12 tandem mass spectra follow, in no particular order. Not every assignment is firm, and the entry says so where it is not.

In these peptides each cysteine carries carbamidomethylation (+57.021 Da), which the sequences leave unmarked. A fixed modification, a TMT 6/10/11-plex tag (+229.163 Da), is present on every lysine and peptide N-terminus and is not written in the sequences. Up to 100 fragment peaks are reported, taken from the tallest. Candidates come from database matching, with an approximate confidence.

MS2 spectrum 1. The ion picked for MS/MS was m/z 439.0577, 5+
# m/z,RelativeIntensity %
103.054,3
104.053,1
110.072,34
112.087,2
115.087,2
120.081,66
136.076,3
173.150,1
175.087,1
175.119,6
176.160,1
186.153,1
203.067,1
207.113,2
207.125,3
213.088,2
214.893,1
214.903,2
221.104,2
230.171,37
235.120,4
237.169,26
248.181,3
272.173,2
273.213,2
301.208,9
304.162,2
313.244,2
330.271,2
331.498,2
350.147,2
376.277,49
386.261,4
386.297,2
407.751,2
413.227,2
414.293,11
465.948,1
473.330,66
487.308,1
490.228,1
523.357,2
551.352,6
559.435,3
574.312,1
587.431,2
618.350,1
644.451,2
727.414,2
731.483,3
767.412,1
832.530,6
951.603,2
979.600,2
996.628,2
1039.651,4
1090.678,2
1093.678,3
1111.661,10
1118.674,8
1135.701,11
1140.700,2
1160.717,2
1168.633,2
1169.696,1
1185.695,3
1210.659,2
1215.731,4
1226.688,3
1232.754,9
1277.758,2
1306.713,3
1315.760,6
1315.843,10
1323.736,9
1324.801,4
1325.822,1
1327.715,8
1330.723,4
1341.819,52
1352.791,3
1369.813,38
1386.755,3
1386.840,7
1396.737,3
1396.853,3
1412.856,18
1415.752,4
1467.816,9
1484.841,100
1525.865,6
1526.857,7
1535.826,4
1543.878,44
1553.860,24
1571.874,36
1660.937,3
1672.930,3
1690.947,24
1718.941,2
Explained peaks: 376.277 y1 +K, 473.330 y2 +P, 237.169 y2^2, 587.431 b1 +K, 644.451 b2 +G, 731.483 b3 +S, 832.530 b4 +T, 979.600 b5 +F, 1135.701 b6 +R, 1232.754 b7 +P, 1369.813 b8 +H, 1484.841 b9 +D, 1571.874 b10 +S, 1718.941 b11 +F, 1118.674 b6-17, 1215.731 b7-17, 1352.791 b8-17, 1467.816 b9-17, 1553.860 b10-18, 559.435 a1, 951.603 a5, 1341.819 a8, 1543.878 a10, 1690.947 a11, 203.067 internal DS, 207.125 internal PH-28, 235.120 internal PH, 350.147 internal PHD, 110.072 immonium H, 112.087 immonium R-17, 120.081 immonium F, 230.171 whole tag
Best hit: KGSTFRPHDSFPK
P(correct): 99%
PTMs: only the fixed ones
Share of listed intensity explained: 74%

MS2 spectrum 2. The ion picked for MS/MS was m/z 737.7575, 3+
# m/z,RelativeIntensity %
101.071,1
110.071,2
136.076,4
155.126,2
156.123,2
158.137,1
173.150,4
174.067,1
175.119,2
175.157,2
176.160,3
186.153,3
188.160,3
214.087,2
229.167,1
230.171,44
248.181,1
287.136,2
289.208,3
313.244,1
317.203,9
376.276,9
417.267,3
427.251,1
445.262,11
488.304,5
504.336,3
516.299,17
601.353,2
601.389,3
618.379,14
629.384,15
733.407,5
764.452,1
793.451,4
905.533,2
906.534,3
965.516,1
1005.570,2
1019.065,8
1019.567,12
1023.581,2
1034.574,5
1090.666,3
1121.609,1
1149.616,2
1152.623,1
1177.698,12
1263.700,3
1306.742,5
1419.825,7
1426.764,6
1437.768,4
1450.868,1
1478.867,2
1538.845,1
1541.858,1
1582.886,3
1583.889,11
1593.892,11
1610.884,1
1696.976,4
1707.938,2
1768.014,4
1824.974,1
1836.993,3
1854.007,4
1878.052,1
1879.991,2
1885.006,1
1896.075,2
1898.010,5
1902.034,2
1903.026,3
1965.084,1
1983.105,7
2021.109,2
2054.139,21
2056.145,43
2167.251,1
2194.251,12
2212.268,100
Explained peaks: 376.276 y1 +K, 504.336 y2 +Q, 618.379 y3 +N, 733.407 y4 +D, 1090.666 y5 +K, 1177.698 y6 +S, 1306.742 y7 +E, 1419.825 y8 +L, 1582.886 y9 +Y, 317.203 b1 +S, 445.262 b2 +Q, 516.299 b3 +A, 629.384 b4 +I, 905.533 b6 +YL, 1034.574 b7 +E, 1121.609 b8 +S, 1478.867 b9 +K, 1593.892 b10 +D, 1707.938 b11 +N, 601.353 y3-17, 1878.052 y12-17, 427.251 b2-18, 289.208 a1, 417.267 a2, 488.304 a3, 601.389 a4, 1450.868 a9, 101.071 immonium Q, 136.076 immonium Y, 230.171 whole tag
Best hit: SQAIYLESKDNQK
P(correct): 99%
PTMs: only the fixed ones
Share of listed intensity explained: 39%

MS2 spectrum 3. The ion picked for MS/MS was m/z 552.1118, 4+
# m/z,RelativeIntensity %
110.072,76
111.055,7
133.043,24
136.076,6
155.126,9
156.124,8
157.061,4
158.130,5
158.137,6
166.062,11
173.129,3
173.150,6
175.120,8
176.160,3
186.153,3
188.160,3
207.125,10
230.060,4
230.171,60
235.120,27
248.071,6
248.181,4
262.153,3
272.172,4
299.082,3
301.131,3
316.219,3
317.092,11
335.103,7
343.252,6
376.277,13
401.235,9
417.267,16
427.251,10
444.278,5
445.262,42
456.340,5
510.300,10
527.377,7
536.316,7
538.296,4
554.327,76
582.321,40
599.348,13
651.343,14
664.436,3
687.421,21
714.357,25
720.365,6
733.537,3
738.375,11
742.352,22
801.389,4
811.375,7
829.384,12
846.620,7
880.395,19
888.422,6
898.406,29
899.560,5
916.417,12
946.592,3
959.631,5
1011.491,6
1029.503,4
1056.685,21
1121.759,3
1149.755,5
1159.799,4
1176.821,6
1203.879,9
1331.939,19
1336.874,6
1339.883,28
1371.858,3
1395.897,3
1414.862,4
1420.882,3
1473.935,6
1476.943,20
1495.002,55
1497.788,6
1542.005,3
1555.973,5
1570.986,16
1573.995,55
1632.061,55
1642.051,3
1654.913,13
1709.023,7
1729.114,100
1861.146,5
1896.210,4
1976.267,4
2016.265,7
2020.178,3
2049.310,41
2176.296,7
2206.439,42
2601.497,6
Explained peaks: 376.277 y1 +K, 959.631 y4 +PKE, 1056.685 y5 +P, 1542.005 y7 +QK, 343.252 b1 +L, 456.340 b2 +L, 527.377 b3 +A, 664.436 b4 +H, 1149.755 b6 +QK, 1121.759 a6, 110.072 immonium H, 230.171 whole tag
Best hit: LLAHQKPPKEK
P(correct): 90%
PTMs: only the fixed ones
Share of listed intensity explained: 15%

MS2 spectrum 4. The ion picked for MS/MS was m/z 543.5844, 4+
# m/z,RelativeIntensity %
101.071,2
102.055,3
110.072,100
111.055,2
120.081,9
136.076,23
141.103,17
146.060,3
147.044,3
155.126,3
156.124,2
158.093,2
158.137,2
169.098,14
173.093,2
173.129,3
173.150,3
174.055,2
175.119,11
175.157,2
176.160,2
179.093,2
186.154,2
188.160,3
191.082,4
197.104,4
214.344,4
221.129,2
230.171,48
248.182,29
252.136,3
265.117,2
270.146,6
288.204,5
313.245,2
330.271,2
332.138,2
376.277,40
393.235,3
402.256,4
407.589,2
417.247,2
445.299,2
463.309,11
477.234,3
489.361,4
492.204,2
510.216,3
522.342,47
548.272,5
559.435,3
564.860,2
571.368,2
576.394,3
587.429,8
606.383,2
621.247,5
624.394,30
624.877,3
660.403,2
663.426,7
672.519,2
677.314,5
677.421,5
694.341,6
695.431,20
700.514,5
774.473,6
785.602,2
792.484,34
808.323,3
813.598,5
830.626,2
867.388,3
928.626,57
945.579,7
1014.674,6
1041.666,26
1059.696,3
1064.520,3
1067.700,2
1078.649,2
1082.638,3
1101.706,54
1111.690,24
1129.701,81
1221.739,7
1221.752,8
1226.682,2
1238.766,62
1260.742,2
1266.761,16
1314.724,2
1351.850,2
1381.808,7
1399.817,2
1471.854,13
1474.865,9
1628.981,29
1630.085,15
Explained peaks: 376.277 y1 +K, 624.394 y3 +TF, 695.431 y4 +A, 792.484 y5 +P, 587.429 b1 +K, 700.514 b2 +L, 813.598 b3 +L, 928.626 b4 +D, 1129.701 b6 +NS, 1266.761 b7 +H, 774.473 b10^2 +LPA, 606.383 y3-18, 677.421 y4-18, 1226.682 y9-17, 1111.690 b6-18, 624.877 b7-18^2, 559.435 a1, 672.519 a2, 785.602 a3, 1101.706 a6, 1238.766 a7, 141.103 internal PA-28, 169.098 internal PA, 173.093 internal AT, 252.136 internal PAT-18, 270.146 internal PAT, 110.072 immonium H, 120.081 immonium F, 230.171 whole tag
Best hit: KLLDNSHLPATFK
P(correct): 99%
PTMs: only the fixed ones
Share of listed intensity explained: 62%

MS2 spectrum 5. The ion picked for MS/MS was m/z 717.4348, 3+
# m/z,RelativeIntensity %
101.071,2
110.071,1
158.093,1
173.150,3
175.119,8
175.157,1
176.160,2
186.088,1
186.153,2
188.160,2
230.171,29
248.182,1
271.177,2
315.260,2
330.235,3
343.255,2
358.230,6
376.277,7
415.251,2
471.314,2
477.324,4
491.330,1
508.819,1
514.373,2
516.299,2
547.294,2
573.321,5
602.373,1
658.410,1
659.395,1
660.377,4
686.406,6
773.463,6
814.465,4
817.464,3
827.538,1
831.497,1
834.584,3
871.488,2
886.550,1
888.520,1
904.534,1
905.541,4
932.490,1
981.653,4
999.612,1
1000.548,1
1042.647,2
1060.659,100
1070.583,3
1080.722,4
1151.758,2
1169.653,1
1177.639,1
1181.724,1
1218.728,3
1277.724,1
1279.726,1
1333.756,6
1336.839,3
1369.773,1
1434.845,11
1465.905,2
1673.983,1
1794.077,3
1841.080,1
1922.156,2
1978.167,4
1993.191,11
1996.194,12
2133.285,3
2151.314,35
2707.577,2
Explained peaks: 376.277 y1 +K, 477.324 y2 +T, 834.584 y3 +K, 981.653 y4 +F, 491.330 y4^2, 1080.722 y5 +V, 1151.758 y6 +A, 1336.839 y8 +GQ, 358.230 b1 +Q, 415.251 b2 +G, 516.299 b3 +T, 573.321 b4 +G, 686.406 b5 +L, 814.465 b6 +Q, 871.488 b7 +G, 1070.583 b9 +QA, 1169.653 b10 +V, 1673.983 b12 +FK, 888.520 y13-17^2, 330.235 a1, 658.410 a5, 101.071 immonium Q, 230.171 whole tag
Best hit: QGTGLQGQAVFKTK
P(correct): 99%
PTMs: only the fixed ones
Share of listed intensity explained: 26%

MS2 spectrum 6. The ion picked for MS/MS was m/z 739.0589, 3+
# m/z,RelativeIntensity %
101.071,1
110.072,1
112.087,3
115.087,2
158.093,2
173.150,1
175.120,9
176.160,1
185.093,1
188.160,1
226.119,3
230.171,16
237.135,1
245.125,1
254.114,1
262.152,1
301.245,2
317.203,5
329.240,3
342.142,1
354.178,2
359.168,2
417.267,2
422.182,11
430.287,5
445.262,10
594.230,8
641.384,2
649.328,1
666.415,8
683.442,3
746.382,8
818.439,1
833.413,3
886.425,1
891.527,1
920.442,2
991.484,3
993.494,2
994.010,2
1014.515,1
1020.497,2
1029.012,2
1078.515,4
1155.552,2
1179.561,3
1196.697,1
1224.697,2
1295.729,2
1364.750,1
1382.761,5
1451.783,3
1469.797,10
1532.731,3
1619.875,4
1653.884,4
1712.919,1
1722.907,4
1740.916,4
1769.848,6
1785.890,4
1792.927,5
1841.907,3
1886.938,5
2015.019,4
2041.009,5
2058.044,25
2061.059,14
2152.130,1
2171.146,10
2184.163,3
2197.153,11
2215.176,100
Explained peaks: 175.120 y1 +R, 262.152 y2 +S, 649.328 y6, 746.382 y7 +P, 833.413 y8 +S, 920.442 y9 +S, 991.484 y10 +A, 1078.515 y11 +S, 1179.561 y12 +T, 1532.731 y15 +PQQ, 1785.890 y17 +PR, 1886.938 y18 +T, 329.240 b1 +V, 430.287 b2 +T, 683.442 b4 +PR, 1224.697 b9, 1295.729 b10 +A, 1382.761 b11 +S, 1469.797 b12 +S, 1653.884 b14 +PS, 1740.916 b15 +S, 158.093 y1-17, 245.125 y2-17, 359.168 y3-17, 666.415 b4-17, 891.527 b6-17, 1364.750 b11-18, 1451.783 b12-18, 818.439 b14-18^2, 1722.907 b15-18, 301.245 a1, 1196.697 a9, 1712.919 a15, 2215.176 parent, 354.178 internal PQQ, 101.071 immonium Q, 112.087 immonium R-17, 230.171 whole tag
Best hit: VTPRPQQTSASSPSSVNSR
P(correct): 99%
PTMs: only the fixed ones
Share of listed intensity explained: 60%

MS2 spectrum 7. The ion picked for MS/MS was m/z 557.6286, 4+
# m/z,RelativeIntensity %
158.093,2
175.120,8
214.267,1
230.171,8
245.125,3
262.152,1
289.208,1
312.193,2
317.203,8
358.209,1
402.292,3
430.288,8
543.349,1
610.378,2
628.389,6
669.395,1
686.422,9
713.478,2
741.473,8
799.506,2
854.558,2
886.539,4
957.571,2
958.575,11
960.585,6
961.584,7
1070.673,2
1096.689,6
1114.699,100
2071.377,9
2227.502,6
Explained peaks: 2227.502 parent, 230.171 whole tag
Best hit: VLEKSPGKLLVK
P(correct): 60%

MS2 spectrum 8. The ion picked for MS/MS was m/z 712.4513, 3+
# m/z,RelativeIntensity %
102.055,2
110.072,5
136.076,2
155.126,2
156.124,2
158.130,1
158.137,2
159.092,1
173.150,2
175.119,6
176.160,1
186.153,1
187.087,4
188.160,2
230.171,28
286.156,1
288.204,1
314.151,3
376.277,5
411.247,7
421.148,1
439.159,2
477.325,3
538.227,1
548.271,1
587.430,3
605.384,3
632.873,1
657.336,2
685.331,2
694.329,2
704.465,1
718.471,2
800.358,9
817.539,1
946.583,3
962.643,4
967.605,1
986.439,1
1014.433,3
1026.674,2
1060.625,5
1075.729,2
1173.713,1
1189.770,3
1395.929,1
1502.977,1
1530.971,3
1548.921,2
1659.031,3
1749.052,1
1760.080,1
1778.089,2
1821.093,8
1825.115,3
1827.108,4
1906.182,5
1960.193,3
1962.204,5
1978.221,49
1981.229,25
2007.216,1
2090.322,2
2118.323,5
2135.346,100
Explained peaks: 376.277 y1 +K, 477.325 y2 +T, 605.384 y3 +Q, 962.643 y4 +K, 1075.729 y5 +I, 1189.770 y6 +N, 1548.921 y9 +MVE, 587.430 b1 +K, 718.471 b2 +M, 817.539 b3 +V, 946.583 b4 +E, 1060.625 b5 +N, 1173.713 b6 +I, 1530.971 b7 +K, 1659.031 b8 +Q, 1760.080 b9 +T, 1502.977 a7, 2135.346 parent, 102.055 immonium E, 230.171 whole tag
Best hit: KMVENIKQTK
P(correct): 90%
PTMs: only the fixed ones
Share of listed intensity explained: 48%

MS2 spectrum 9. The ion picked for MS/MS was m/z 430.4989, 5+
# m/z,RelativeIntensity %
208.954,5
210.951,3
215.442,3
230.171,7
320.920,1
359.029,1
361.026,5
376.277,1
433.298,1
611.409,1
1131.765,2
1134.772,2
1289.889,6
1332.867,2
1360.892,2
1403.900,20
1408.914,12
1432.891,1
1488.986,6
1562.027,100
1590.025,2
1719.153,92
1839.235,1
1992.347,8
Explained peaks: 1562.027 y12, 230.171 whole tag
Best hit: KKGLLLRPVAPLR
P(correct): 60%

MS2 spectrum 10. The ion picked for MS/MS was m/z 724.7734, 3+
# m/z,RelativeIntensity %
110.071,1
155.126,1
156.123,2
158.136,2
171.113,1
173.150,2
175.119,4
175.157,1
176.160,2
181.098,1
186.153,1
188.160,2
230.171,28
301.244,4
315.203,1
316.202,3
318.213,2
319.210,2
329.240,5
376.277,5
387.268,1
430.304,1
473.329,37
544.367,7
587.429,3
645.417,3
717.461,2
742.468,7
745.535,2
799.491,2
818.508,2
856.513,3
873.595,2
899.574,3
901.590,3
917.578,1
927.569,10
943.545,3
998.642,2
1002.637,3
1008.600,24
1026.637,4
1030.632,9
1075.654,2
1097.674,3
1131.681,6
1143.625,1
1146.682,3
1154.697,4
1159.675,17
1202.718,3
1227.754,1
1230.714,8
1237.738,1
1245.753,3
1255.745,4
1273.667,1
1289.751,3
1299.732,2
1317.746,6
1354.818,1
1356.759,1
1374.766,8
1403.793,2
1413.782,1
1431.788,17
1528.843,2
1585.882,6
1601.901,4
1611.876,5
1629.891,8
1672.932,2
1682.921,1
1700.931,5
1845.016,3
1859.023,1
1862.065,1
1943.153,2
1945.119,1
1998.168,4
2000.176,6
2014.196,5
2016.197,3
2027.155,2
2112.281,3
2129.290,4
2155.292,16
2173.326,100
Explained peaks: 175.119 y1 +R, 717.461 y4 +GQK, 818.508 y5 +T, 917.578 y6 +V, 1075.654 y8 +GT, 1146.682 y9 +A, 1245.753 y10 +V, 1585.882 y14, 587.429 b1 +K, 927.569 b5, 1026.637 b6 +V, 1097.674 b7 +A, 1154.697 b8 +G, 1255.745 b9 +T, 1354.818 b10 +V, 899.574 y6-18, 1227.754 y10-18, 1237.738 b9-18, 998.642 a6, 230.171 whole tag
Best hit: KGPGEVAGTVTGQKR
P(correct): 99%
PTMs: only the fixed ones
Share of listed intensity explained: 18%

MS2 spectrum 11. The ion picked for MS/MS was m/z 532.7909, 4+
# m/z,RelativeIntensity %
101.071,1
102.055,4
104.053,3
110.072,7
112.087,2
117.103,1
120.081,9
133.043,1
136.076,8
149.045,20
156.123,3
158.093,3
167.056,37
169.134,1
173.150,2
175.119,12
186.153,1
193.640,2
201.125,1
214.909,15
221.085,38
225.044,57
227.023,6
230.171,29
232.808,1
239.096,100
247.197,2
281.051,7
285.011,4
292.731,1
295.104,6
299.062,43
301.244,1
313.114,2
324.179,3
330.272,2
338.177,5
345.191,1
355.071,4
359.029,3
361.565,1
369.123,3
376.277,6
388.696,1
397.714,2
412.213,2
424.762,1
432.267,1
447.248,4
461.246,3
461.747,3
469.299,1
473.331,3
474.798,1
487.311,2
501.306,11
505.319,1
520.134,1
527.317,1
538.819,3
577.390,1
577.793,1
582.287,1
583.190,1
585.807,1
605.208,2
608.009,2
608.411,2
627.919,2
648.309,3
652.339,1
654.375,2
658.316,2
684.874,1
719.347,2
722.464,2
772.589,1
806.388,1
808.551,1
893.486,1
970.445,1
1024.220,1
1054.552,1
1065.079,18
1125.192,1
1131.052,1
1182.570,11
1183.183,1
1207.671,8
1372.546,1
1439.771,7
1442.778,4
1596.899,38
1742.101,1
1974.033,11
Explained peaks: 175.119 y1 +R, 424.762 y5^2, 538.819 y7^2 +EV, 1207.671 y8 +M, 193.640 b1^2 +R, 338.177 b3^2 +CE, 461.246 b5^2 +FV, 158.093 y1-17, 658.316 b3-17, 582.287 b7-18^2, 102.055 immonium E, 104.053 immonium M, 112.087 immonium R-17, 120.081 immonium F, 133.043 immonium C(cam), 230.171 whole tag, 461.747 b5^2 iso1
Best hit: RCEFVMEVTNKTR
P(correct): 90%
PTMs: only the fixed ones
Share of listed intensity explained: 14%

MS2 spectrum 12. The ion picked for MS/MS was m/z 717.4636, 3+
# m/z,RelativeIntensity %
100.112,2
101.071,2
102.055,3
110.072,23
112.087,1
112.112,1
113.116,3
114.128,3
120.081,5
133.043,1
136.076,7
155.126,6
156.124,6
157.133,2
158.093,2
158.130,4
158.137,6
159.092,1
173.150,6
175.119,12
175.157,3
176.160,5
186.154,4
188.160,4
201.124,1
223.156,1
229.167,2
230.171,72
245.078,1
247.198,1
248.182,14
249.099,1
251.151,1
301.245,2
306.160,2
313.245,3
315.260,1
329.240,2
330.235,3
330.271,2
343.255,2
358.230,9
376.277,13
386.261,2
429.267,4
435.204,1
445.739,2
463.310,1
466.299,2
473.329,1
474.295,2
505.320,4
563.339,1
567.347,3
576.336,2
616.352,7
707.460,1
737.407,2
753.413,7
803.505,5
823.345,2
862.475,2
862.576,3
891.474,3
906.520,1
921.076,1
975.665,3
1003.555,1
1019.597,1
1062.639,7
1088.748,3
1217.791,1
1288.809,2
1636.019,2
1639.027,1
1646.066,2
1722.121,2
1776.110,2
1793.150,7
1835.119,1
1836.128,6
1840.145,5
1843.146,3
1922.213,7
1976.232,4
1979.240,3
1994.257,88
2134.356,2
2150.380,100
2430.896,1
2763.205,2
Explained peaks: 376.277 y1 +K, 505.320 y2 +E, 862.576 y3 +K, 975.665 y4 +L, 1088.748 y5 +L, 1217.791 y6 +E, 1722.121 y8 +FK, 1793.150 y9 +A, 358.230 b1 +Q, 429.267 b2 +A, 576.336 b3 +F, 1062.639 b5 +KE, 1288.809 b7 +LL, 1646.066 b8 +K, 330.235 a1, 2150.380 parent, 101.071 immonium Q, 102.055 immonium E, 120.081 immonium F, 230.171 whole tag
Best hit: QAFKELLKEK
P(correct): 90%
PTMs: only the fixed ones
Share of listed intensity explained: 44%

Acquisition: Taxon: Homo sapiens. Peptides were generated by digestion with trypsin. Acquired on Q Exactive HF-X. Fragment m/z values are singly charged equivalents where a charge could be assigned, and as recorded otherwise.